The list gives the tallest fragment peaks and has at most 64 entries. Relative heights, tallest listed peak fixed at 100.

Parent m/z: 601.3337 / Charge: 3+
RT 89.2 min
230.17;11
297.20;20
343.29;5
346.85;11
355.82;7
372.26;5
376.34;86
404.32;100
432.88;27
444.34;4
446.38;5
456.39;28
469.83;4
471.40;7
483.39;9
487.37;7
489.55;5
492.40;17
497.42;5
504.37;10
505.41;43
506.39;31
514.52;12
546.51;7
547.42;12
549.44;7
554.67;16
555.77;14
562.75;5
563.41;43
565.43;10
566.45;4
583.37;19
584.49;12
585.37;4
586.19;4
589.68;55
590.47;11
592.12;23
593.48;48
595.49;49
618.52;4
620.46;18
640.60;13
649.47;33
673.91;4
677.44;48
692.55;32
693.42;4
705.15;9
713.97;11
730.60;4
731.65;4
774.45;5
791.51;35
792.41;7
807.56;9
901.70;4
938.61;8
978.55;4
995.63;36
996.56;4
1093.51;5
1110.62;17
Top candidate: (tmt)-ILHVN(deam)GFNGDEK(tmt)
Conf.: very high
Elemental formula: C75[13C]8H130N18[15N]2O24 | Monoisotopic mass: 1800.9776 Da | Mass error: +0.9 ppm | Share of listed intensity explained: 72% | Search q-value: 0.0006 | Organism: Homo sapiens | Order not fixed by the main ion series: none
Marked peaks:
376.34 → y1
505.41 → y2
620.46 → y3
677.44 → y4
791.51 → y5
938.61 → y6
469.83 → y6(2+)
995.63 → y7
1110.62 → y8
673.91 → y10(2+)
730.60 → y11(2+)
343.29 → b1
456.39 → b2
593.48 → b3
297.20 → b3(2+)
692.55 → b4
346.85 → b4(2+)
807.56 → b5
404.32 → b5(2+)
432.88 → b6(2+)
563.41 → b8(2+)
592.12 → b9(2+)
649.47 → b10(2+)
713.97 → b11(2+)
774.45 → y5-17
978.55 → y7-17
497.42 → b7-18(2+)
640.60 → b10-18(2+)
705.15 → b11-18(2+)
565.43 → a3
595.49 → p-18(3+)
693.42 → b4 iso1
792.41 → y5 iso1
996.56 → y7 iso1

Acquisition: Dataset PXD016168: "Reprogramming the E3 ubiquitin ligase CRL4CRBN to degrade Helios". Sample species: Homo sapiens. The sample: run type: fraction series; strain: Jurkat; material: cells; health: T-cell acute lymphoblastic leukemia cell line; time: 4 hours; tmt channels: vehicle (DMSO) x3, ALV1 1 µM, ALV2 1 µM; fraction: 19. Proteins were proteolysed with trypsin. Instrument = Orbitrap Fusion Lumos; fragmentation = CID. Fragment masses are of low resolution, good to about 0.5 m/z.